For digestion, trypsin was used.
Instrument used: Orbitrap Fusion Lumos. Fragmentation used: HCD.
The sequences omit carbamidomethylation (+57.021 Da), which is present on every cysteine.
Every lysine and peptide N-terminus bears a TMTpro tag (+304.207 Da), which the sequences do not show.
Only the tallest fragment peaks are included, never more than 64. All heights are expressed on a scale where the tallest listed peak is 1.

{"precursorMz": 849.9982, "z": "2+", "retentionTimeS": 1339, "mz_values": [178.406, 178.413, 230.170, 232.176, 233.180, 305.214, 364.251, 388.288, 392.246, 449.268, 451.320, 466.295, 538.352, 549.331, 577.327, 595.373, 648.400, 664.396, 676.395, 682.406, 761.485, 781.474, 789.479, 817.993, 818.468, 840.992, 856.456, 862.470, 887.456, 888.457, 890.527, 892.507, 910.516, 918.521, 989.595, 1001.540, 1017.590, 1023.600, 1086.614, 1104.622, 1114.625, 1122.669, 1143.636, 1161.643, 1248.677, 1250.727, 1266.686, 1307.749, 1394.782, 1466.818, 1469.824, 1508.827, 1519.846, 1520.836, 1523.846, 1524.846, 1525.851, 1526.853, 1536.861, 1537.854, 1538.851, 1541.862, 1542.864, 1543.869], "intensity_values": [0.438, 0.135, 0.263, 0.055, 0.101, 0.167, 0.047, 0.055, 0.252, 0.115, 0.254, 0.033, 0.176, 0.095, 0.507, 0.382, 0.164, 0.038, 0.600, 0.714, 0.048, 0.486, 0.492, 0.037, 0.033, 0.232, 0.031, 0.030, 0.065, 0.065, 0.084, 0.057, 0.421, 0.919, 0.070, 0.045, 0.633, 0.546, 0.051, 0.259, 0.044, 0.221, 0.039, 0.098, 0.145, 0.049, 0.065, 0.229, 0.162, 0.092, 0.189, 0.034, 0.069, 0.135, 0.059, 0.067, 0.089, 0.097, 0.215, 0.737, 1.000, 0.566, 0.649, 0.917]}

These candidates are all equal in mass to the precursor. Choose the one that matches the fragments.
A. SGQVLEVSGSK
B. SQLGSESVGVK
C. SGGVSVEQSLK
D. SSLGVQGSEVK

A (SGQVLEVSGSK). b and y ions with a match: 20 for A, 4 for B, 6 for C and 4 for D.

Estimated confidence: very strong, 99%
Identified fragments: 918.52 b6, 682.41 y4, 1017.59 b7, 676.40 b4, 1023.60 y7, 577.33 b3, 789.48 b5, 781.47 y5, 910.52 y6, 595.37 y3, 1104.62 b8, 451.32 y1, 392.25 b1, 840.99 p-H2O++, 1307.75 y10, 1122.67 y8, 538.35 y2, 305.21 cleaved tag, 648.40 a4, 1248.68 b10, 449.27 b2, 1161.64 b9, 549.33 a3, 890.53 a6, 989.60 a7, 892.51 y6-H2O, 1086.61 b8-H2O, 1250.73 y9, 761.49 a5, 364.25 a1, 1143.64 b9-H2O, 664.40 y4-H2O